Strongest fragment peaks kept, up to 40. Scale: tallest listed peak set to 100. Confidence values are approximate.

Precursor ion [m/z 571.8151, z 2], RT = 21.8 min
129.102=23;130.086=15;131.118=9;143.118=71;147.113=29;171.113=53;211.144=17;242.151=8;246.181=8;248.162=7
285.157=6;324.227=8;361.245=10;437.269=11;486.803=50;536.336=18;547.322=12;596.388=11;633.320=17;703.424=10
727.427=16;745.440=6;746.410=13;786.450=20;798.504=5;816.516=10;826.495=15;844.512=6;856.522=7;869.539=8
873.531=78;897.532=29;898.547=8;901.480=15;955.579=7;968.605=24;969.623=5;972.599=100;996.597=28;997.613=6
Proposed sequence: LQDPDKLWK
P(correct): 90%
Formula: C53H83N13O15; Explained intensity: 14%; Backbone bonds with an ion: 3 of 8; Protein's organism: Akkermansia muciniphila; Neutral mass: 1141.616 Da; Order taken from the database: L1-Q2, P4-W8
Assigned peaks:
129.102=23 y1-H2O;130.086=15 y1-NH3;131.118=9 ?;143.118=71 ?;147.113=29 y1;171.113=53 ?;211.144=17 ?;242.151=8 b2;246.181=8 ?;248.162=7 ?
285.157=6 ?;324.227=8 ?;361.245=10 ?;437.269=11 ?;486.803=50 ?;536.336=18 ?;547.322=12 ?;596.388=11 ?;633.320=17 ?;703.424=10 ?
727.427=16 ?;745.440=6 ?;746.410=13 ?;786.450=20 y6;798.504=5 ?;816.516=10 ?;826.495=15 ?;844.512=6 ?;856.522=7 ?;869.539=8 ?
873.531=78 ?;897.532=29 ?;898.547=8 ?;901.480=15 y7;955.579=7 ?;968.605=24 ?;969.623=5 ?;972.599=100 ?;996.597=28 ?;997.613=6 ?
Likely interfering peptide: AVVGLRPGFVK [z=2] - 171.113 (b2), 246.181 (y2), 547.322 (y5), 596.388 (b6), 703.424 (y6), 873.531 (y8), 897.532 (b9), 972.599 (y9), 996.597 (b10)

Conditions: The sample material stems from Akkermansia muciniphila ATCC BAA-835. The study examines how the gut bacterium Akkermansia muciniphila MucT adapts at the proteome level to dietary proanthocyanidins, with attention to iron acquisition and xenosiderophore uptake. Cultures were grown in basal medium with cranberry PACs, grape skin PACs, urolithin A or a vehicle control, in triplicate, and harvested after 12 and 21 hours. Conditions of this sample: strain: MucT (ATCC BAA-835); material: cells; medium: basal medium; treatment: vehicle control; time: 21 h. The proteins were cleaved with trypsin. Recorded with HCD fragmentation (instrument: Orbitrap Exploris 480).